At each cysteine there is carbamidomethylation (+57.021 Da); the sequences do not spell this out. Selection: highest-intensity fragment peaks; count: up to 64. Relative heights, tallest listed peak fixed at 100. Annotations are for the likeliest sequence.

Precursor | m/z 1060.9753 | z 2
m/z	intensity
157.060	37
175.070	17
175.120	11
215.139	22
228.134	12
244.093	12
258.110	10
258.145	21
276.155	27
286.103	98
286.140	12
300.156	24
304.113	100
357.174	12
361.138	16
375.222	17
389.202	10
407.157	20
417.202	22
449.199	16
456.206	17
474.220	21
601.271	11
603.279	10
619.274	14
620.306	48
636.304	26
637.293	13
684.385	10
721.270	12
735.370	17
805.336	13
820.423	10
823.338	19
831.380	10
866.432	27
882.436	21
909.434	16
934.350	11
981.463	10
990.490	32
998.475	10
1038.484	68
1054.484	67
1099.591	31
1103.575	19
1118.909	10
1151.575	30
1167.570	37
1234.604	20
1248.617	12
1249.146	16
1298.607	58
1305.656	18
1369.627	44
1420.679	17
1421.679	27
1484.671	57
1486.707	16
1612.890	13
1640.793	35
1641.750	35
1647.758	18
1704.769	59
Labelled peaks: y2 +EK = 276.155, y3 +V = 375.222, y5 +NM[Oxidation] = 636.304, y6 +V = 735.370, y7 +F = 882.436, y9 +GD = 1054.484, y10 +L = 1167.570, y11 +M = 1298.607, y12 +A = 1369.627, y13 +D = 1484.671, y14 +Y = 1647.758, y15 +G = 1704.769, y16^2 +I = 909.434, b2 +SS = 175.070, b3 +E = 304.113, b4 +I = 417.202, b5 +G = 474.220, b6 +Y = 637.293, b8 +DA = 823.338, y2-18 = 258.145, y9-64 = 990.490, y10-64 = 1103.575, y11-64 = 1234.604, y12-64 = 1305.656, y13-64 = 1420.679, b2-18 = 157.060, b3-18 = 286.103, b5-18 = 456.206, b6-18 = 619.274, b8-18 = 805.336, a4 = 389.202, int. LGD = 286.140, int. EIG = 300.156, int. GYDA = 407.157, int. IGYD = 449.199, y13-64 iso1 = 1421.679
Call: SSEIGYDAMLGDFVNM[Oxidation]VEK
ID confidence: 0.80
Other candidates: SSEIGYDAM[Oxidation]LGDFVNMVEK, probability 0.20
Measured neutral mass: 2119.936 Da

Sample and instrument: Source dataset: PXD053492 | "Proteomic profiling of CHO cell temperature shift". The sample was prepared from Cricetulus griseus. Sample details: strain: CHO-K1 (monoclonal antibody producing); material: cells; medium: SFM-II; treatment: temperature shift to 31 °C. Protein digestion was performed with trypsin. Fragment spectra were generated by HCD and measured on Orbitrap Eclipse.